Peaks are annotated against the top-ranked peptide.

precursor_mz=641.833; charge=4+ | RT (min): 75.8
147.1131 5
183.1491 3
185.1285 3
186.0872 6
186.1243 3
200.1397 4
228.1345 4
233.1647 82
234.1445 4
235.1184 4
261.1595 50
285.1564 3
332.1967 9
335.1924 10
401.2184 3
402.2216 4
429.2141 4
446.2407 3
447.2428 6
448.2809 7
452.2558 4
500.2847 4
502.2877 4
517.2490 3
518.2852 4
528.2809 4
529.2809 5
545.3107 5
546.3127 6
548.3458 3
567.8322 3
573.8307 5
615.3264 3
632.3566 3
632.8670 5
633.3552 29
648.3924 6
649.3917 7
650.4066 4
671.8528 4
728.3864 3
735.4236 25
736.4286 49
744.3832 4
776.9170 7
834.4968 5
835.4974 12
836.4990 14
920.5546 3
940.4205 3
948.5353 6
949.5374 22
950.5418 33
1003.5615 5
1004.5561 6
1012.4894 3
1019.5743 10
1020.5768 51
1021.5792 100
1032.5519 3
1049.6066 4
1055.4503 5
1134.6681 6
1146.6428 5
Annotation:
ion	m/z
y1	147.1131
y13^2+	671.8528
y14^2+	728.3864
y15^2+	776.9170
y15^3+	518.2852
b9	1012.4894
Match: VPLEELSEDPIVGHLGTSTEEGKK
Probability correct: 60%
Close rivals: none found
Observed mass: 2563.303 Da
Probable co-eluting peptide: FLANVSTVLTSK [z=2] - y2 234.1445, b2 261.1595, b3 332.1967, y3 335.1924, b4 446.2407, y4 448.2809, b5 545.3107, y6 648.3924, y7 735.4236, y8 834.4968, y9 948.5353, y10 1019.5743

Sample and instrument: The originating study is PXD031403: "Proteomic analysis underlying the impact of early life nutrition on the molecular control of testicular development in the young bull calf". Source organism: Bos taurus. Sample conditions: material: testes parenchyma. Digested with trypsin. Instrument: Q Exactive; fragmentation: HCD.